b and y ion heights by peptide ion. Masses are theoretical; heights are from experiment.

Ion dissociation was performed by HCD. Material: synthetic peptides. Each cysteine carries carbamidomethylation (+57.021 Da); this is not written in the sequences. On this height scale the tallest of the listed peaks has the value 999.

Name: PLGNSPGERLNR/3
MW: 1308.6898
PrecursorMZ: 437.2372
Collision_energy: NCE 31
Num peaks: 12
175.1190 70 y1
211.1441 40 b2
268.1656 10 b3
279.6772 20 y4++
289.1619 10 y2
402.2459 20 y3
421.2356 70 y7++
464.7516 50 y8++
521.7731 50 y9++
550.2838 999 y10++
558.3470 10 y4
606.8258 809 y11++

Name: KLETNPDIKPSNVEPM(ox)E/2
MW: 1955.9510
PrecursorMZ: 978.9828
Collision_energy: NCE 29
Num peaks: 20
242.1863 20 b2
295.0958 130 y2
371.2289 50 b3
392.1486 999 y3
472.2766 30 b4
521.1912 30 y4
586.3195 60 b5
718.8908 10 b13++
783.4121 60 b14++
798.3992 110 b7
831.9385 30 b15++
905.4562 20 b16++
911.4833 120 b8
918.3873 90 y8
1039.5782 120 b9
1046.4823 50 y9
1159.5664 30 y10
1371.6461 40 y12
1436.7744 20 b13
1565.8170 30 b14

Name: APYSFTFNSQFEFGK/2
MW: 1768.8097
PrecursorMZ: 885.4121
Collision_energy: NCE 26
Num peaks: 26
147.1128 91 y1
169.0972 613 b2
204.1343 409 y2
332.1605 318 b3
351.2027 545 y3
419.1925 318 b4
480.2453 250 y4
566.2609 159 b5
627.3137 318 y5
667.3086 136 b6
755.3723 91 y6
801.3672 45 y13++
814.3770 114 b7
842.4043 272 y7
849.8936 590 y14++
956.4472 545 y8
1015.4520 45 b9
1103.5156 613 y9
1143.5105 68 b10
1204.5634 999 y10
1290.5790 45 b11
1351.6317 545 y11
1419.6216 136 b12
1438.6637 636 y12
1566.6899 45 b13
1601.7271 363 y13

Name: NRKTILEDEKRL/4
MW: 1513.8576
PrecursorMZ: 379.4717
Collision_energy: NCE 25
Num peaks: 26
132.1019 41 y1
208.6526 61 y3++
250.6506 82 b4++
271.1513 61 b2
273.1739 999 y4++
288.2030 143 y2
307.1927 82 b5++
330.6874 82 y5++
363.7347 82 b6++
367.1963 143 b9+++
372.8802 20 y9+++
395.2087 163 y6++
399.2463 449 b3
416.2980 163 y3
428.2560 82 b7++
451.7507 734 y7++
467.6122 102 y11+++
485.7694 979 b8++
500.2939 122 b4
508.2928 326 y8++
545.3406 41 y4
558.8166 82 y9++
613.3780 82 b5
660.3675 184 y5
789.4101 143 y6
902.4942 61 y7

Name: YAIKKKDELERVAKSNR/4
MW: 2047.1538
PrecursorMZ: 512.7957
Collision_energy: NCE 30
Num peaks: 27
175.1190 30 y1
235.1077 180 b2
348.1918 20 b3
366.7420 80 b6++
376.1939 20 y3
401.2264 30 y10+++
415.7514 40 y7++
424.2554 60 b7++
439.5688 20 y11+++
480.2727 60 y8++
482.2671 50 y12+++
488.7767 20 b8++
504.2889 50 y4
524.9654 140 y13+++
536.8147 150 y9++
558.3297 20 b14+++
567.6637 490 y14+++
575.3260 20 y5
601.3360 250 y10++
604.3817 20 b5
605.3584 999 y15+++
629.0374 969 y16+++
658.8495 240 y11++
674.3944 30 y6
722.8970 190 y12++
786.9445 260 y13++
850.9919 60 y14++

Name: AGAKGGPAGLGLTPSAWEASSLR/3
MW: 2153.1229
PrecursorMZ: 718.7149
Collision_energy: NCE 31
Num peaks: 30
175.1190 50 y1
200.1030 10 b3
288.2030 10 y2
328.1979 20 b4
334.1797 40 b9++
375.2350 30 y3
385.2194 20 b5
390.7218 50 b10++
419.2325 150 b11++
424.7167 10 y7++
462.2671 110 y4
475.7745 20 b12++
526.2984 210 b13++
533.3042 210 y5
539.2936 30 b7
552.2776 380 y10++
602.8015 80 y11++
610.3307 70 b8
662.3468 210 y6
667.3522 250 b9
780.4363 150 b10
837.4577 529 b11
848.4261 260 y7
919.4632 150 y8
950.5418 120 b12
1006.4952 180 y9
1051.5895 120 b13
1103.5480 999 y10
1204.5957 130 y11
1374.7012 20 y13

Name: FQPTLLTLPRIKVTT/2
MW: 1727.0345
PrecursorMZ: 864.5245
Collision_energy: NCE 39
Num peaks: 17
221.1132 80 y2
276.1343 599 b2
448.2766 70 y4
474.2347 20 b4
561.3607 30 y5
587.3188 20 b5
678.4347 60 y12++
717.4617 30 y6
726.9611 20 y13++
814.5145 679 y7
927.5986 380 y8
1028.6462 879 y9
1141.7303 649 y10
1254.8143 360 y11
1355.8621 230 y12
1408.8674 160 b12
1452.9148 999 y13

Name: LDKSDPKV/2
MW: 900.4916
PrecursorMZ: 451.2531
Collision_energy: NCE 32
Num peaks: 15
118.0863 30 y1
229.1183 70 b2
246.1812 260 y2
337.1976 30 y6++
343.2340 999 y3
357.2133 40 b3
392.7136 20 b7++
444.2453 60 b4
458.2609 10 y4
545.2930 50 y5
559.2722 779 b5
656.3250 20 b6
673.3879 100 y6
784.4199 10 b7
788.4149 150 y7

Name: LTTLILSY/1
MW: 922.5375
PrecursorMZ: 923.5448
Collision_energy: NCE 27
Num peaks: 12
182.0812 20 y1
215.1390 110 b2
269.1132 100 y2
316.1867 270 b3
382.1973 50 y3
429.2708 999 b4
495.2813 50 y4
542.3548 749 b5
608.3654 10 y5
655.4389 170 b6
709.4131 10 y6
742.4709 70 b7

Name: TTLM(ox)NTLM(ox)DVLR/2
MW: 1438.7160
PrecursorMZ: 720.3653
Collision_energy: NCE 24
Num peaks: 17
175.1190 192 y1
203.1026 154 b2
288.2030 192 y2
316.1867 115 b3
387.2714 38 y3
463.2221 269 b4
502.2984 154 y4
562.7756 384 y9++
619.3176 999 y10++
649.3338 269 y5
669.8414 154 y11++
678.3127 38 b6
762.4178 346 y6
863.4655 192 y7
977.5084 538 y8
1124.5438 423 y9
1237.6279 115 y10

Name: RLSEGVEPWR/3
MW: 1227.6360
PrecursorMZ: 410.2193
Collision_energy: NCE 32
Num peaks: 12
175.1190 490 y1
229.6292 150 y3++
270.1924 30 b2
357.2245 50 b3
361.1983 170 y2
458.2510 949 y3
486.2671 170 b4
543.2885 999 b5
587.2936 230 y4
642.3569 370 b6
686.3621 10 y5
771.3995 50 b7